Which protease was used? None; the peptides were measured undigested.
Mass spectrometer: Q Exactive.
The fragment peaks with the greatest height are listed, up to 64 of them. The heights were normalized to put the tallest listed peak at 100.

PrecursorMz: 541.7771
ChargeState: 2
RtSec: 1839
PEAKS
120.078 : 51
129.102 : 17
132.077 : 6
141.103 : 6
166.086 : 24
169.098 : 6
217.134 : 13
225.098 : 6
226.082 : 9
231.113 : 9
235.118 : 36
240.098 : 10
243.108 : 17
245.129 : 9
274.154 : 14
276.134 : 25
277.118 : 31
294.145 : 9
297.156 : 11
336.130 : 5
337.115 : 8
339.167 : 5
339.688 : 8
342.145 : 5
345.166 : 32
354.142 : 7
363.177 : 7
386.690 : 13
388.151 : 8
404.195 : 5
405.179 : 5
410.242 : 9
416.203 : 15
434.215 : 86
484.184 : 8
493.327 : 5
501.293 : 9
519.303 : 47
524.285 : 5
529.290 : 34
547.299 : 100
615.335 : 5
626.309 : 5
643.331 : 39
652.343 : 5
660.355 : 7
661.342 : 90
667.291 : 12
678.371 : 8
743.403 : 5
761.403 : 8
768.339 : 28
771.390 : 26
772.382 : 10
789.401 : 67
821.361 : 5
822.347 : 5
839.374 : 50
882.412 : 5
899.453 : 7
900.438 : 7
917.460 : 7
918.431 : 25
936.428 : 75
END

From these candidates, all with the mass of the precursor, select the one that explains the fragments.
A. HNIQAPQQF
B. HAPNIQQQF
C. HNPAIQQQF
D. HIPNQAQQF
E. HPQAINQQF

Option E. The matched b and y ions number 5 for A, 5 for B, 5 for C, 5 for D and 10 for E.

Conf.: confident
Identified fragments: b5 547.30, b6 661.34, b4 434.22, b7 789.40, a5 519.30, b6-H2O 643.33, b2 235.12, b5-H2O 529.29, b3-H2O 345.17, y2-NH3 277.12, b7-H2O 771.39, y2-H2O 276.13, y1 166.09, int(NQ) 243.11, b4-H2O 416.20, b5++ 274.15, b7-NH3++ 386.69, int(PQA) 297.16, y2 294.15, int(PQAI) 410.24, a7 761.40, b8 917.46, b8-H2O 899.45, b3 363.18, b8-NH3 900.44, int(PQAIN) 524.29, y3-H2O 404.20, int(PQAINQ) 652.34, y3-NH3 405.18